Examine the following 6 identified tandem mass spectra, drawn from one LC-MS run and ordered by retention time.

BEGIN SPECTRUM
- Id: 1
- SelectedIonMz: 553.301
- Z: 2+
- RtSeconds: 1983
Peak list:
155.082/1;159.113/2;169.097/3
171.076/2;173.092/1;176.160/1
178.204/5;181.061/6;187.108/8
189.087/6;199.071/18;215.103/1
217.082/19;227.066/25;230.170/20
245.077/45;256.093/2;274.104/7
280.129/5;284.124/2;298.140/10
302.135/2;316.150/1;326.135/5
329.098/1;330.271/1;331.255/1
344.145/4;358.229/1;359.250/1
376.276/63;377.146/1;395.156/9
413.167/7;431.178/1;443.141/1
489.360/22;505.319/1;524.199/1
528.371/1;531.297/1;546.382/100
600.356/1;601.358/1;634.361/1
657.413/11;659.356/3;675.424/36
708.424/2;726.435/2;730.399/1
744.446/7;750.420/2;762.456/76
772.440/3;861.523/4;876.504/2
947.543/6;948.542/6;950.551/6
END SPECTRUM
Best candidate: EDVSEGLK[+229.1629]
Assignment confidence: near certain, 99%
Calculated monoisotopic mass: 1104.5866 Da
Share of listed intensity explained: 81%
Species: Mus musculus
Interpreted peaks: 546.38 y3 | 762.46 y5 | 376.28 y1 | 245.08 b2 | 675.42 y4 | 227.07 b2-H2O | 489.36 y2 | 230.17 tag ion | 217.08 a2 | 657.41 y4-H2O | 187.11 int. VS | 744.45 y5-H2O | 413.17 b4-H2O | 274.10 int. SEG | 326.14 b3-H2O | 861.52 y6 | 344.15 b3 | 169.10 int. VS-H2O | 159.11 int. VS-CO | 284.12 int. DVS-H2O | 302.14 int. DVS | 256.09 int. SEG-H2O | 316.15 a3 | 359.25 y1-NH3 | 215.10 int. DV | 528.37 y3-H2O | 431.18 b4

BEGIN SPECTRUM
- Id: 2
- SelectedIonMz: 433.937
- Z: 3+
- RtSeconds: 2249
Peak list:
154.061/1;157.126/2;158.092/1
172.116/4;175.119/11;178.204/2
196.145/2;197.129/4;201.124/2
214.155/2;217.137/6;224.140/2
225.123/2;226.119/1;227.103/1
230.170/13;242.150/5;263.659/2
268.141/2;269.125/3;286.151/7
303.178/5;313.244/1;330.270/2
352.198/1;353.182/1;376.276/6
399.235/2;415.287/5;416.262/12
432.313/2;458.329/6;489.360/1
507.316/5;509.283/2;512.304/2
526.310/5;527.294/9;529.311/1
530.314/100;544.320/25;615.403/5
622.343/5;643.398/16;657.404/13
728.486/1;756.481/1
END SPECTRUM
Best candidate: K[+229.1629]GDIIQLQR
Assignment confidence: very likely, 95%
Calculated monoisotopic mass: 1298.7873 Da
Share of listed intensity explained: 78%
Species: Mus musculus
Interpreted peaks: 530.31 b3 | 544.32 y4 | 643.40 b4 | 657.40 y5 | 230.17 tag ion | 416.26 y3 | 175.12 y1 | 527.29 y4-NH3 | 286.15 y2-NH3 | 415.29 b2 | 615.40 a4 | 242.15 int. IQ | 303.18 y2 | 526.31 y4-H2O | 214.16 int. IQ-CO | 399.24 y3-NH3 | 330.27 a1 | 512.30 b3-H2O | 158.09 y1-NH3 | 756.48 b5 | 728.49 a5

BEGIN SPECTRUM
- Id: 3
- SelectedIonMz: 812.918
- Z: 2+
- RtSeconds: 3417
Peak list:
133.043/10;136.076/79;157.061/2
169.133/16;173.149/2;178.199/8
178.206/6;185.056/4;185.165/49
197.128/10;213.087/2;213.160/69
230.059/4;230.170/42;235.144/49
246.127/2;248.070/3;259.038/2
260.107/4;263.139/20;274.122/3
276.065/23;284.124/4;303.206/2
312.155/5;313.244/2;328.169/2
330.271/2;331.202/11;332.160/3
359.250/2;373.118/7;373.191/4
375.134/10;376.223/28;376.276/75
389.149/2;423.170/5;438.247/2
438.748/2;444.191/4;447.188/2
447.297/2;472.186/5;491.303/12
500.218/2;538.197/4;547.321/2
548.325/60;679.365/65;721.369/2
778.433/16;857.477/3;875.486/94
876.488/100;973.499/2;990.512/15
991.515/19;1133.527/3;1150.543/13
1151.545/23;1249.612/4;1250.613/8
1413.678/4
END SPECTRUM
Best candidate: LVYVC[+57.0215]DPVMGDK[+229.1629]
Assignment confidence: near certain, 99%
Calculated monoisotopic mass: 1623.8203 Da
Share of listed intensity explained: 88%
Species: Mus musculus
Interpreted peaks: 876.49 y6 isotope | 875.49 y6 | 136.08 Imm-Y | 376.28 y1 | 213.16 b2 | 679.37 y4 | 548.33 y3 | 235.14 int. VY-CO | 185.17 a2 | 230.17 tag ion | 376.22 b3 | 276.07 int. C[+57.0215]D | 263.14 int. VY | 778.43 y5 | 169.13 int. PV-CO | 990.51 y7 | 1150.54 y8 | 491.30 y2 | 133.04 Imm-C(cam) | 375.13 int. VC[+57.0215]D | 197.13 int. PV | 373.12 int. C[+57.0215]DP | 423.17 int. YVC[+57.0215] | 312.16 int. DPV | 472.19 int. VC[+57.0215]DP | 538.20 int. YVC[+57.0215]D | 260.11 int. VC[+57.0215] | 1249.61 y9 | 1133.53 y8-NH3 | 857.48 y6-H2O | 248.07 int. C[+57.0215]D-CO | 328.17 int. PVM | 438.75 y6(2+) isotope | 500.22 int. PVMGD | 438.25 y6(2+) | 213.09 int. DP | 359.25 y1-NH3

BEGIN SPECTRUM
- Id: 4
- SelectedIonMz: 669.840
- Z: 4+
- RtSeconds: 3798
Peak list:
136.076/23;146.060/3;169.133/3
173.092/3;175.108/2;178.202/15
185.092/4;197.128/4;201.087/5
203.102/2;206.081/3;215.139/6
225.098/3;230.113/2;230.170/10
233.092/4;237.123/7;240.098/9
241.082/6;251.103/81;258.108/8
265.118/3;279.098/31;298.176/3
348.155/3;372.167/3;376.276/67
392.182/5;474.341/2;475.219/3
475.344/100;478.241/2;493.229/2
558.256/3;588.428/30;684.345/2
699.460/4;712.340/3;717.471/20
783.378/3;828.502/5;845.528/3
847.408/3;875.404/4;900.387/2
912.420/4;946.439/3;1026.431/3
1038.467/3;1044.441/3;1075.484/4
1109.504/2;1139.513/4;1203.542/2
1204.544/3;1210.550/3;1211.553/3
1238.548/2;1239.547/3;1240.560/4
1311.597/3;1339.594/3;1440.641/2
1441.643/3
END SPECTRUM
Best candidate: DYLTTYYSFHSGPVAEQEIVK[+229.1629]
Assignment confidence: very likely, 90%
Calculated monoisotopic mass: 2675.3322 Da
Share of listed intensity explained: 79%
Species: Mus musculus
Interpreted peaks: 475.34 y2 | 251.10 a2 | 376.28 y1 | 279.10 b2 | 588.43 y3 | 136.08 Imm-Y | 717.47 y4 | 230.17 tag ion | 240.10 int. EQ-H2O | 258.11 int. EQ | 237.12 int. TY-CO | 215.14 int. LT | 828.50 y5-NH3 | 201.09 int. AE | 392.18 b3 | 185.09 int. TT-H2O | 197.13 int. PV | 699.46 y4-H2O | 372.17 int. SFH | 845.53 y5 | 225.10 int. HS | 475.22 b4-H2O | 265.12 int. TY | 173.09 int. AE-CO | 169.13 int. PV-CO | 493.23 b4 | 175.11 int. TT-CO | 230.11 int. EQ-CO | 203.10 int. TT

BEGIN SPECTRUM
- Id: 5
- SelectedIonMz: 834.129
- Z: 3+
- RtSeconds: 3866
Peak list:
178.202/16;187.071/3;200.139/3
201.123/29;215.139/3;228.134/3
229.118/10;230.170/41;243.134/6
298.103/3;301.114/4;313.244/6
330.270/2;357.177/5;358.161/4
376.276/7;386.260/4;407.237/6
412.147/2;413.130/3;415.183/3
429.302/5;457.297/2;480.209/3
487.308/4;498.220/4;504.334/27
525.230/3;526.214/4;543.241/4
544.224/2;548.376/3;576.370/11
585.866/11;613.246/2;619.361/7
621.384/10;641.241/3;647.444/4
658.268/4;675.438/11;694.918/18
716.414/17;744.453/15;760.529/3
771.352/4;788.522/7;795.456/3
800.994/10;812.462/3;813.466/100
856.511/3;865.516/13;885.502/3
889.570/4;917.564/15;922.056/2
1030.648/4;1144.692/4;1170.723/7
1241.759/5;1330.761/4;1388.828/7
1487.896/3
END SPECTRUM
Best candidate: DLEGENIEIVFAK[+229.1629]PPDQK[+229.1629]
Assignment confidence: near certain, 99%
Calculated monoisotopic mass: 2499.3626 Da
Share of listed intensity explained: 80%
Species: Mus musculus
Interpreted peaks: 813.47 y5 | 230.17 tag ion | 201.12 a2 | 504.33 y2 | 694.92 y8(2+) | 716.41 y4 | 744.45 y9(2+) | 865.52 y11(2+) | 585.87 y6(2+) | 675.44 int. VFAK[+229.1629] | 576.37 int. FAK[+229.1629] | 229.12 b2 | 621.38 y7(2+) | 800.99 y10(2+) | 1388.83 y8 | 1170.72 y6 | 619.36 y3 | 376.28 y1 | 407.24 y5(2+) | 243.13 int. LE | 1241.76 y7 | 357.18 int. ENI | 429.30 int. AK[+229.1629] | 358.16 b3 | 301.11 int. GEN | 487.31 y2-NH3 | 526.21 b5-H2O | 771.35 b7 | 658.27 b6 | 641.24 b6-NH3 | 795.46 y5-H2O | 187.07 int. EG | 856.51 y11-H2O(2+) | 200.14 int. NI-CO | 228.13 int. NI | 1487.90 y9 | 415.18 b4 | 215.14 int. LE-CO | 544.22 b5 | 922.06 y12(2+)

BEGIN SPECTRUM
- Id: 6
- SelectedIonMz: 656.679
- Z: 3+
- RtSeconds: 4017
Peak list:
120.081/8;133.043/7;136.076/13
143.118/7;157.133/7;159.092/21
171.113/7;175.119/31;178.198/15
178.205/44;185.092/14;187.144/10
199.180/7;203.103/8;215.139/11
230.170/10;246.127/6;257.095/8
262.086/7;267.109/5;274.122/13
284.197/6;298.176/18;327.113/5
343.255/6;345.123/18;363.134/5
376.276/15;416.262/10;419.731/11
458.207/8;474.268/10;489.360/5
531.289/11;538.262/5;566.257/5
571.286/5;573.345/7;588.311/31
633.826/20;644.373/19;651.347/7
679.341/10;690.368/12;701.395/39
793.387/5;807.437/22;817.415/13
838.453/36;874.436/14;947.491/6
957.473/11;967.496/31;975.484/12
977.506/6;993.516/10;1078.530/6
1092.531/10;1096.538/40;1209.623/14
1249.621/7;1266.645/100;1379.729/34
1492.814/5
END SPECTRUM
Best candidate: [+229.1629]-LTEEN[+0.9840]GTWYLDQIR
Assignment confidence: very likely, 90%
Calculated monoisotopic mass: 1966.9839 Da
Share of listed intensity explained: 23%
Interpreted peaks: 175.12 y1 | 807.44 y6 | 159.09 Imm-W | 644.37 y5 | 874.44 b6 | 817.42 b5 | 136.08 Imm-Y | 975.48 b7 | 957.47 b7-H2O | 531.29 y4 | 230.17 tag ion | 416.26 y3 | 993.52 y7 | 573.35 b3 | 343.26 b1 | 947.49 a7

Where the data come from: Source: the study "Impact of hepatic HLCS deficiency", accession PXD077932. The origin of the sample is Mus musculus. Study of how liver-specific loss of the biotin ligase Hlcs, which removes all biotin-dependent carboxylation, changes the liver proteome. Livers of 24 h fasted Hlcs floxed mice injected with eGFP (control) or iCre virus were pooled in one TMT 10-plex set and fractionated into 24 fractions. The sample: run type: fraction series; material: liver; genotype: Hlcs floxed; time: 24 h fasted; tmt mix: eGFP-injected control and iCre-injected Hlcs liver knockout; fraction: 15. Enzyme: trypsin. Instrument: Orbitrap Fusion Lumos; fragmentation: HCD.